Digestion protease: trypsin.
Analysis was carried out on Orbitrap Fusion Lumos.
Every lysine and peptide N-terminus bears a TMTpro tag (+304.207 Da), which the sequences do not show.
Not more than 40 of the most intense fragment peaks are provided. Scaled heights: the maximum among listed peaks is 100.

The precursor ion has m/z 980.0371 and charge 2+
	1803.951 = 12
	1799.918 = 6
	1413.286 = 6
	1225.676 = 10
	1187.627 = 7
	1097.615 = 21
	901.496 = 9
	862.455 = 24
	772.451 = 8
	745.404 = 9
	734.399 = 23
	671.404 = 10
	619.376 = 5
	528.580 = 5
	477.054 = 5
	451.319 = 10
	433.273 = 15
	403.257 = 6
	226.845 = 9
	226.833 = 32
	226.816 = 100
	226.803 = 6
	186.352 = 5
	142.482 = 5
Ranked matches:
#1 QSVDQPVQ(+0.98)TGYK (high, 99%)
Modifications: deamidation on Q8; Formula: C74[13C]14H141N17[15N]4O28; Calculated monoisotopic mass: 1958.0606 Da; Precursor error: -0.5 ppm; Share of listed intensity explained: 41%; Cleavages seen: 8 of 11; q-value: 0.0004; Stretches of unproven order: S2-V3, P6-V7, G10-Y11
Marked peaks:
	1803.951 = 12 "?"
	1799.918 = 6 "?"
	1413.286 = 6 "?"
	1225.676 = 10 "y8"
	1187.627 = 7 "b8"
	1097.615 = 21 "y7"
	901.496 = 9 "y5"
	862.455 = 24 "b5"
	772.451 = 8 "y4"
	745.404 = 9 "?"
	734.399 = 23 "b4"
	671.404 = 10 "y3"
	619.376 = 5 "b3"
	528.580 = 5 "?"
	477.054 = 5 "?"
	451.319 = 10 "y1"
	433.273 = 15 "b1"
	403.257 = 6 "?"
	226.845 = 9 "?"
	226.833 = 32 "?"
	226.816 = 100 "?"
	226.803 = 6 "?"
	186.352 = 5 "?"
	142.482 = 5 "?"